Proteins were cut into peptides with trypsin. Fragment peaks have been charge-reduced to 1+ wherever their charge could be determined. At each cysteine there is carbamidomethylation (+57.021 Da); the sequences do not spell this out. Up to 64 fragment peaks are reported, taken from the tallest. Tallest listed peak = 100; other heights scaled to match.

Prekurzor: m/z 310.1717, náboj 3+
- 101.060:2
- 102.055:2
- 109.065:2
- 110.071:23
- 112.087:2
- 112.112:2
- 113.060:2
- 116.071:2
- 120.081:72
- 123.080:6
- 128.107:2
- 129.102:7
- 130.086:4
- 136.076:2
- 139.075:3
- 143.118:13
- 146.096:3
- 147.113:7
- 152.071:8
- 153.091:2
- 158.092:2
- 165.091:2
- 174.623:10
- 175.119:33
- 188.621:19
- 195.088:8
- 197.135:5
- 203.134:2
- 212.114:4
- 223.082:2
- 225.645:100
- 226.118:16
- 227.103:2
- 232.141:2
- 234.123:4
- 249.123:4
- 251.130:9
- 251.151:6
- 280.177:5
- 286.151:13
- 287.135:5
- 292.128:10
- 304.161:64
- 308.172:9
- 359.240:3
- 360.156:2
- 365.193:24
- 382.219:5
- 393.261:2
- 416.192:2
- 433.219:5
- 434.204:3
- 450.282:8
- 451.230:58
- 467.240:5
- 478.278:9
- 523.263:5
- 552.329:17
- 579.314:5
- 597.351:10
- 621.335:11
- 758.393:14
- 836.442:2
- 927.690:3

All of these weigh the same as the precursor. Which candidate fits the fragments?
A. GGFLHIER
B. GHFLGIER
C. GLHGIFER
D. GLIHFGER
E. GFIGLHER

Which one? C, GLHGIFER. Matches (b and y ions) = 2 for A, 3 for B, 9 for C, 3 for D and 2 for E.

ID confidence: 99%
Interpreted peaks: immonium E (102.055), immonium H (110.071), immonium R-NH3 (112.087), immonium F (120.081), a2 (143.118), y1-NH3 (158.092), y1 (175.119), int HG (195.088), y3++ (226.118), int LH (251.151), a3 (280.177), y2-H2O (286.151), y2-NH3 (287.135), y2 (304.161), b3 (308.172), b4 (365.193), y3-H2O (433.219), y3-NH3 (434.204), a5 (450.282), y3 (451.230), b5 (478.278), y5 (621.335), y6 (758.393)